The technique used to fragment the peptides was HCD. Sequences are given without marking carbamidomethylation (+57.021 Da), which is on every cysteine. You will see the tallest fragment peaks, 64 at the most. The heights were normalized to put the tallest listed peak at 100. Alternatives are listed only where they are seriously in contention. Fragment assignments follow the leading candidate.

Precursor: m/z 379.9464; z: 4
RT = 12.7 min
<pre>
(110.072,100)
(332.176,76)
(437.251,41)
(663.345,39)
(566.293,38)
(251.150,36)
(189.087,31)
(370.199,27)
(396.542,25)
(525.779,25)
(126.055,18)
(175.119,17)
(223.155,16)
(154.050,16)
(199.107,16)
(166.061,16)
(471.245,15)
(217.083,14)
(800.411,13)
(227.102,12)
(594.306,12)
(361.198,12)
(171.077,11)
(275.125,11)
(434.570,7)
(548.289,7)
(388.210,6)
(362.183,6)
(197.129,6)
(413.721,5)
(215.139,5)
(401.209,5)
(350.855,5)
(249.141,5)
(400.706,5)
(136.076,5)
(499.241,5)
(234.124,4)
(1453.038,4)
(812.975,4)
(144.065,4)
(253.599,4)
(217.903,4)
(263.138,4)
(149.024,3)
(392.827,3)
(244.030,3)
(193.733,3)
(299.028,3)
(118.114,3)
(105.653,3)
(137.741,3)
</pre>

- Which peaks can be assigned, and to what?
  175.119 is y1; 437.251 is y3; 566.293 is y4; 663.345 is y5; 332.176 is y5++; 800.411 is y6; 400.706 is y6++; 525.779 is y8++; 350.855 is y8+++; 594.306 is y9++; 396.542 is y9+++; 217.083 is b2; 548.289 is y4-H2O; 189.087 is a2; 199.107 is int(PE-CO); 223.155 is int(IH-CO); 227.102 is int(PE); 251.150 is int(IH); 263.138 is int(YV); 275.125 is int(HH); 388.210 is int(IHH); 110.072 is Imm-H; 136.076 is Imm-Y

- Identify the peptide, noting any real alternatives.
  1. SEIHHLHPEYVR - 99%

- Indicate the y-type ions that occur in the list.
  y1, y3, y4, y5, y6, y8 and y9.

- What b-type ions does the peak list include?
  b2.